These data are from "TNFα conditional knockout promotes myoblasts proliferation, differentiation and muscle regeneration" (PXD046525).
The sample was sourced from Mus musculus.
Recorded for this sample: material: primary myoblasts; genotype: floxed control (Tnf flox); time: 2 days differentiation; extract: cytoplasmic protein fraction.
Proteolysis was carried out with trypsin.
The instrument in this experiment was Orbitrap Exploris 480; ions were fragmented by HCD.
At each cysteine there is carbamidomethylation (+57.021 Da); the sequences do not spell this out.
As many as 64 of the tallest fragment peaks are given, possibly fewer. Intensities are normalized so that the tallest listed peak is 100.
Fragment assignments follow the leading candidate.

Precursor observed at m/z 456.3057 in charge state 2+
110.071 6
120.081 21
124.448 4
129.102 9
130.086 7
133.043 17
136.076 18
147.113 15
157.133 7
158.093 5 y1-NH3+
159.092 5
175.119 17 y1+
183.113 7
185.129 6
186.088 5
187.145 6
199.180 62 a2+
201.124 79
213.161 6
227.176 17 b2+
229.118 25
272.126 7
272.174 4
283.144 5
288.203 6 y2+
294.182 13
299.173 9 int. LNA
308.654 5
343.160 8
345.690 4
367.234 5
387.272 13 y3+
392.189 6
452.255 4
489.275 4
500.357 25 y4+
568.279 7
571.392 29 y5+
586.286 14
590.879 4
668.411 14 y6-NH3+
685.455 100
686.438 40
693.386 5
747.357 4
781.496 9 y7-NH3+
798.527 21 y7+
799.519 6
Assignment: LLNAIVIR
How sure: confident
Formula: C42H78N12O10
Backbone bonds with an ion: 7 of 7
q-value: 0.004
Observed mass: 910.597 Da
Cleavage: one end was not made by the enzyme